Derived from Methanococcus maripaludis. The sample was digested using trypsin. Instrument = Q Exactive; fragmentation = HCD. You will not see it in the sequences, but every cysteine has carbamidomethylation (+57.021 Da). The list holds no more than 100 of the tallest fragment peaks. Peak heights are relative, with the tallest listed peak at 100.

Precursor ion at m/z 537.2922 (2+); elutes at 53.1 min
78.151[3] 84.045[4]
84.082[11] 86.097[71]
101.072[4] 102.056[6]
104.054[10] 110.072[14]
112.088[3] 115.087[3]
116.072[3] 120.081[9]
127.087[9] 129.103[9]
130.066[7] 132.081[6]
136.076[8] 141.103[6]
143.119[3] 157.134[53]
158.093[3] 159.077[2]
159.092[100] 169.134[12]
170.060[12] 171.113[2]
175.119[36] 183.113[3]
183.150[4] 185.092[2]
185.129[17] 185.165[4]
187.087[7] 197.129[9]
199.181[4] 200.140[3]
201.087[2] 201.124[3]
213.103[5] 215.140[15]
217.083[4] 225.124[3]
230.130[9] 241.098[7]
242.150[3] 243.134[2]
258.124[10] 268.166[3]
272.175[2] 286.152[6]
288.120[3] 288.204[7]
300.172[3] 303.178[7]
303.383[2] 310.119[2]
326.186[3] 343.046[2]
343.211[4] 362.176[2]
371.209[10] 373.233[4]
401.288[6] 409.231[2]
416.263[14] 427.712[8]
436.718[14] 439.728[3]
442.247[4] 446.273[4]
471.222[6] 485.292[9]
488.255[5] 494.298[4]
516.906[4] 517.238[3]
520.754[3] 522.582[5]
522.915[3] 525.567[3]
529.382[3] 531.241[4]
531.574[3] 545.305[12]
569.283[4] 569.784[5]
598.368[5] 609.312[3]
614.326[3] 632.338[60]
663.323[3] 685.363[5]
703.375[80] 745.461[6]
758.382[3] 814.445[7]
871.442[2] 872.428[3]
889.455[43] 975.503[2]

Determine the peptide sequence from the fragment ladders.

Precursor (2+) at m/z 537.2922: neutral mass 1072.570 Da.

Start at 19.018 (water plus a proton) and follow the y series from the C-terminus:
y1 175.119: +156.101 = R
y2 303.178: +128.059 = Q
y3 416.263: +113.085 = L/I
y4 545.305: +129.042 = E
y5 632.338: +87.033 = S
y6 703.375: +71.037 = A
y7 889.455: +186.080 = W
Step from the last y ion to MH+: 184.12 = tentatively A + L/I, order unknown

From a start of one proton (1.007), the b ions read from the N-terminal end:
b2 185.129: +184.122 = tentatively A + L/I, order unknown
b3 371.209: +186.080 = W
b4 442.247: +71.038 = A

These singly charged ions give only part of the sequence: [184.122]WASELQR. Any L could be I.

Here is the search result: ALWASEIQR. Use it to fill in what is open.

The gap of 184.122 is AL, calculated 184.121.
Calculated mass 1072.567 Da; observed 1072.570 Da.

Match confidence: confident
Identified fragments: immonium W (159.092) | y6 (703.375) | immonium L/I (86.097) | y5 (632.338) | a2 (157.134) | y7 (889.455) | y1 (175.119) | b2 (185.129) | internal-EI-CO (215.140) | y3 (416.263) | y7-NH3^2+ (436.718) | y4 (545.305) | b3 (371.209) | internal-WA (258.124) | internal-WA-CO (230.130) | y2 (303.178) | immonium E (102.056) | y2-NH3 (286.152) | y6-H2O (685.363) | immonium E-H2O (84.045) | a3 (343.211) | b4 (442.247) | internal-SE (217.083) | immonium Q (101.072) | internal-IQ (242.150) | internal-LW (300.172) | internal-EI-H2O (225.124) | y1-NH3 (158.093) | y5-H2O (614.326) | internal-ASE (288.120) | immonium R-NH3 (112.088) | y7-NH3 (872.428) | internal-EI (243.134) | internal-LW-CO (272.175) | y7-H2O (871.442) | internal-AS (159.077)